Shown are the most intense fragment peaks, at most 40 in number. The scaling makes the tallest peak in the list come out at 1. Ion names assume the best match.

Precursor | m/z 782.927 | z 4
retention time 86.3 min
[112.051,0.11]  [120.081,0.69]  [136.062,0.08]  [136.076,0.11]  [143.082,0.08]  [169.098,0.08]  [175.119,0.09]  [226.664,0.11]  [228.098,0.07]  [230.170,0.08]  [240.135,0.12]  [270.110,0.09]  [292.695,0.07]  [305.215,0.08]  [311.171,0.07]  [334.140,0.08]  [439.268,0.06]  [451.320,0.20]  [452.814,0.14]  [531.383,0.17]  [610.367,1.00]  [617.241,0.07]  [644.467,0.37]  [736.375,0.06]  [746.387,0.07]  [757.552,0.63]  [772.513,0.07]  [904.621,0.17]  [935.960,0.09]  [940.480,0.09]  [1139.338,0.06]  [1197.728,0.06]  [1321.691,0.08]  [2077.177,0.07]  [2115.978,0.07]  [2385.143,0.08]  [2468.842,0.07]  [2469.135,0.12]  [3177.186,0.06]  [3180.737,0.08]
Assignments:
175.12 → y1 +R
610.37 → y6
940.48 → y10
1321.69 → y15
531.38 → b2 +[TMTpro]-LL
644.47 → b3 +L
757.55 → b4 +L
904.62 → b5 +F
439.27 → y4-NH3
143.08 → internal AA
169.10 → internal AP
240.14 → internal APA
270.11 → internal GDP
311.17 → internal APAA
334.14 → internal FAD
120.08 → imm F
305.22 → tag ion
Rank 1: [TMTpro]-LLLLFADTAASASASAPAAAAASGDPGPALR (fairly confident)
Modifications: a TMTpro tag on the N-terminus | Chemical formula: C132[13C]7H227N35[15N]2O44 | Calculated mass: 3127.6838 Da | Matched intensity: 66% | Backbone bonds with an ion: 8 of 30 | Protein match: Lysine-specific demethylase 3B (KDM3B, Q7LBC6) | Location: 13-43 | Taxon: Homo sapiens | Measured neutral mass: 3127.679 Da | Residues whose order the peaks leave open: L1-L2, A6-A16, P17-A21, A22-D25, P26-L30

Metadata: Sample from Homo sapiens. The sample: strain: LNCaP; material: nuclear lysate. The enzyme used for digestion was trypsin. Fragmentation: HCD; instrument: Orbitrap Exploris 480.